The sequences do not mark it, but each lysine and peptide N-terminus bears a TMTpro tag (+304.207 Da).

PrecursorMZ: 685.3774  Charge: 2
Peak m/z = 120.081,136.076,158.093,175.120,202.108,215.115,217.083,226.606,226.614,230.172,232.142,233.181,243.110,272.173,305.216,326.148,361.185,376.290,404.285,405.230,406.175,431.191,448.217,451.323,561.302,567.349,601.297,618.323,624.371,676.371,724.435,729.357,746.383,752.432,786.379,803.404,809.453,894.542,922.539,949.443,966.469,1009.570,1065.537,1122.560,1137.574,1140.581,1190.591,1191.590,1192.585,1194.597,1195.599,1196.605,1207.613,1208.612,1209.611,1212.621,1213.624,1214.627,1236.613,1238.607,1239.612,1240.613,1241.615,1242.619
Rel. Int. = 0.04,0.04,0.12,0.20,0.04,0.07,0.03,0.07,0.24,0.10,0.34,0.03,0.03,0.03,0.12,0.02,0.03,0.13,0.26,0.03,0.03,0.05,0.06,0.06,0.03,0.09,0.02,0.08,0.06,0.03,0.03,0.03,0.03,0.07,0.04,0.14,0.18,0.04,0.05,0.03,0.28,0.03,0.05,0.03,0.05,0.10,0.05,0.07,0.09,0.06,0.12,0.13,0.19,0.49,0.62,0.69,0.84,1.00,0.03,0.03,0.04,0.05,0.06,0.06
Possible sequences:
#1 VYGQGLSEGR: high, 99%
Modified residues: only the fixed ones
Monoisotopic mass: 1368.7322 Da
Error: +5.9 ppm
Explained intensity: 33%
Species: Mus musculus
Observed mass: 1368.740 Da
Stretches of unproven order: none
Fragment matches: 136.076 -> imm. Y, 158.093 -> y1-NH3+, 175.120 -> y1+, 215.115 -> y2-NH3+, 232.142 -> y2+, 243.110 -> GQG internal, 305.216 -> intact tag, 361.185 -> y3+, 376.290 -> a1+, 404.285 -> b1+, 406.175 -> YGQG internal, 431.191 -> y4-NH3+, 448.217 -> y4+, 561.302 -> y5+, 567.349 -> b2+, 601.297 -> y6-NH3+, 618.323 -> y6+, 624.371 -> b3+, 676.371 -> precursor-H2O++, 724.435 -> a4+, 729.357 -> y7-NH3+, 746.383 -> y7+, 752.432 -> b4+, 786.379 -> y8-NH3+, 803.404 -> y8+, 809.453 -> b5+, 894.542 -> a6+, 922.539 -> b6+, 949.443 -> y9-NH3+, 966.469 -> y9+, 1009.570 -> b7+

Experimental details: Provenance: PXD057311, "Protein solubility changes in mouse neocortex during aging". Sample species: Mus musculus. Experimental condition: run type: fraction series; material: neocortex; fraction: basic pH fraction 64. The proteins underwent trypsin digestion. The measurements used Orbitrap Exploris 480 as the mass spectrometer and HCD for fragmentation.